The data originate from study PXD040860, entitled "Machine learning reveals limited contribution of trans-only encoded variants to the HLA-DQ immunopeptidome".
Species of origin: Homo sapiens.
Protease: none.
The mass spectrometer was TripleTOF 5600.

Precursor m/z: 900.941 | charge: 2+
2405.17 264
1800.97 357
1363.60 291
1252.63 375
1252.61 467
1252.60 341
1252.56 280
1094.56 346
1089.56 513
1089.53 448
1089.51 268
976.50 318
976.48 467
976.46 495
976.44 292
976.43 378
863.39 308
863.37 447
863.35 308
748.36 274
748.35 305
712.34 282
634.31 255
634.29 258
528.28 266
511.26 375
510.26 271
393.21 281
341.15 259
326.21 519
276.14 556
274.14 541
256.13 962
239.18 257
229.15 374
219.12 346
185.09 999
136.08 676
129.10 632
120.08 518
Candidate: TTAFQYIIDNKGIDSD [probable]
Chemical formula: C79H121N19O29 | Theoretical neutral mass: 1799.8578 Da | Share of listed intensity explained: 32% | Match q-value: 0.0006 | Source protein: Cathepsin S (CTSS, P25774) | Residues: 186-201 | Species: Homo sapiens | Order taken from the database: T1-A3, F4-Q5, K11-D16
Explained peaks: b2-H2O (185.09), b3-H2O (256.13), b3 (274.14), y6 (634.31), b6 (712.34), y7 (748.35), y8 (863.37), y9 (976.46), y10 (1089.53), y11 (1252.61)